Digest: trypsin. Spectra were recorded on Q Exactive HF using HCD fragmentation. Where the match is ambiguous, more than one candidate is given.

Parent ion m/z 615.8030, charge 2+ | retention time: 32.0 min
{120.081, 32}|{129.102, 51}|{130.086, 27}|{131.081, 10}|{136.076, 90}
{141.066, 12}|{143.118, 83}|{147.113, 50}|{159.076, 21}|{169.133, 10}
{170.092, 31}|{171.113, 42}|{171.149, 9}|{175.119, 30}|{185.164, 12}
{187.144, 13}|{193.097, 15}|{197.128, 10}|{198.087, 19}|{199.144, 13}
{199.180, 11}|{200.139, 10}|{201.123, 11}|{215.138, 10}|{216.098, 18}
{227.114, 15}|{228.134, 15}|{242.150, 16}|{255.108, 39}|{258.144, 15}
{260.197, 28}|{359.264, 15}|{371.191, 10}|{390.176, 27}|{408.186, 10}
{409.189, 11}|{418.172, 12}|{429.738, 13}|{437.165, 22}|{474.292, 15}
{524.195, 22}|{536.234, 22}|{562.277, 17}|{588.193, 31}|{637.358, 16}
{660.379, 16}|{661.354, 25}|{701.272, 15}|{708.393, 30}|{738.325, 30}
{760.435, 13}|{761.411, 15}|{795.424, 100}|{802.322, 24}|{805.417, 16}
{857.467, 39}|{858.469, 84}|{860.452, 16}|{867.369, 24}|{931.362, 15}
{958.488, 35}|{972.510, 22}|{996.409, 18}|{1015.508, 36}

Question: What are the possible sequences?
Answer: GGTGYSAYDVIK - confident, 99%

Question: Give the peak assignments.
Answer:
129.102 → y_1-H2O
130.086 → y_1-NH3
136.076 → Y immonium
147.113 → y_1
198.087 → b_3-H2O
216.098 → b_3
255.108 → b_4-H2O
260.197 → y_2
359.264 → y_3
418.172 → b_5-H2O
437.165 → SAYD internal
474.292 → y_4
637.358 → y_5
708.393 → y_6
795.424 → y_7
958.488 → y_8
1015.508 → y_9